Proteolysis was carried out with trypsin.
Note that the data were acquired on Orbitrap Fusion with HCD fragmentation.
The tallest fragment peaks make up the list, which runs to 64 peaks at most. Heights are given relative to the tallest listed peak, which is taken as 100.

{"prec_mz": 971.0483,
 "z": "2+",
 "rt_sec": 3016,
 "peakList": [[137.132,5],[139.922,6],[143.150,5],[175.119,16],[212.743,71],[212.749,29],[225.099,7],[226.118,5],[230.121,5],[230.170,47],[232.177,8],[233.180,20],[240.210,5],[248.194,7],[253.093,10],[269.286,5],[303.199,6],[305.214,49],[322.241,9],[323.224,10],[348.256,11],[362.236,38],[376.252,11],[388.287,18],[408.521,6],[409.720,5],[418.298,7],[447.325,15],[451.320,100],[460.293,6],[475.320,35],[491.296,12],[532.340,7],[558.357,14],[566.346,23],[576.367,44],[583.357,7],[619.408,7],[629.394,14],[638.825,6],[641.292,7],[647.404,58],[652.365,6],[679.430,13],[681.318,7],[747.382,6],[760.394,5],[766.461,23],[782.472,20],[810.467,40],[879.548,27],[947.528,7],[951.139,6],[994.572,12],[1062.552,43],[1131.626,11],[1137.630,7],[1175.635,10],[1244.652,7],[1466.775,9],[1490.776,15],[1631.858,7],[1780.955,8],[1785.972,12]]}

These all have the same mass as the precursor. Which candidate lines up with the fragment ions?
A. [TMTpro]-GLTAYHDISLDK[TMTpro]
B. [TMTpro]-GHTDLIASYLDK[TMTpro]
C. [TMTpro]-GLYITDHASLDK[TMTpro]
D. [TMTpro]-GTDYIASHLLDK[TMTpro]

A; [TMTpro]-GLTAYHDISLDK[TMTpro]. The b and y ion matches total 17 for A, 5 for B, 10 for C and 5 for D.

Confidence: confident, 99%
Annotated peaks: 451.320 (y1+); 647.404 (b4+); 305.214 (tag ion); 576.367 (b3+); 1062.552 (b7+); 810.467 (b5+); 362.236 (b1+); 475.320 (b2+); 879.548 (y5+); 766.461 (y4+); 566.346 (y2+); 782.472 (a5+); 447.325 (a2+); 1490.776 (b11+); 629.394 (b4-H2O+); 558.357 (b3-H2O+); 679.430 (y3+); 994.572 (y6+); 1131.626 (y7+); 253.093 (internal HD); 1175.635 (b8+); 1466.775 (y10+); 947.528 (b6+); 619.408 (a4+); 1244.652 (b9-H2O+); 225.099 (internal HD-CO)